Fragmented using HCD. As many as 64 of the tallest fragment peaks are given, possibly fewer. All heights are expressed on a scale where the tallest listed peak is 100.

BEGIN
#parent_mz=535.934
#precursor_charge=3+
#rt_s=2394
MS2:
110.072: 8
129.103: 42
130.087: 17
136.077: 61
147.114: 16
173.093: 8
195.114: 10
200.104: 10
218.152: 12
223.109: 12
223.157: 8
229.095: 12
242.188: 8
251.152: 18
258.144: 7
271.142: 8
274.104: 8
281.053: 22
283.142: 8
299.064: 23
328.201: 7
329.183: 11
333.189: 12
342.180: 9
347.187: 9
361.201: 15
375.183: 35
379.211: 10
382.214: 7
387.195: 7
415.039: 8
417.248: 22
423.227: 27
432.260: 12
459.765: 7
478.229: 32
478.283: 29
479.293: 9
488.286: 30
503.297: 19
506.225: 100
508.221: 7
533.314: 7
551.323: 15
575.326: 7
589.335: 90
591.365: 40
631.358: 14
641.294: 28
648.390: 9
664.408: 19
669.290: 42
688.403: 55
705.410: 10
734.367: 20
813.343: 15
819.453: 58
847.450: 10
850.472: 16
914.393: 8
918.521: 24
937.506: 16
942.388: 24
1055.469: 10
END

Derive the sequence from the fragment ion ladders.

The 3+ precursor at m/z 535.934 corresponds to a neutral mass of 1604.780 Da.

From a start of water plus a proton (19.018), the y ions read from the C-terminal end:
y1 147.114: +128.096 = K
y3 423.227: +276.113 = a gap (could be E + F, in either order)
y4 551.323: +128.096 = K
y5 664.408: +113.085 = L/I
y 850.472: +186.064 = a gap (could be W, or A + D, or E + G, in either order)
y 937.506: +87.034 = S
The gap from the last y ion to the whole peptide (MH+) is 668.28, which corresponds to a gap of unknown composition

b ions, from the N-terminus, starting at a proton (1.007):
b 375.183: +374.176 = a gap of unknown composition
b 506.225: +131.042 = M
b 669.290: +163.065 = Y
b 813.343: +144.053 = a gap (could be G + S, in either order)
b 942.388: +129.045 = E
b 1055.469: +113.081 = L/I

Joining the ladders at b 813.343 and y 850.472: 57.02 = G

That gives (374.176 Da)MYSGELK(276.113 Da)K; these steps do not settle the rest. L = Leu or Ile.

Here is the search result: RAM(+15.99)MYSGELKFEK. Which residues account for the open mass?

The gap of 374.176 is RAM(+15.99), calculated 374.174.
The gap of 276.113 is FE, calculated 276.111.
Whole peptide: calculated 1604.769 Da, measured 1604.780.

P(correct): 0.95
Peak annotations:
* 506.23 = b4
* 136.08 = imm Y
* 129.10 = y1-H2O
* 669.29 = b5
* 375.18 = b3
* 478.23 = a4
* 641.29 = a5
* 423.23 = y3
* 942.39 = b8
* 664.41 = y5
* 130.09 = y1-NH3
* 937.51 = y8
* 147.11 = y1
* 850.47 = y7
* 551.32 = y4
* 813.34 = b7
* 1055.47 = b9
* 347.19 = a3
* 274.10 = int(SGE)
* 914.39 = a8
* 533.31 = y4-H2O
* 258.14 = y2-H2O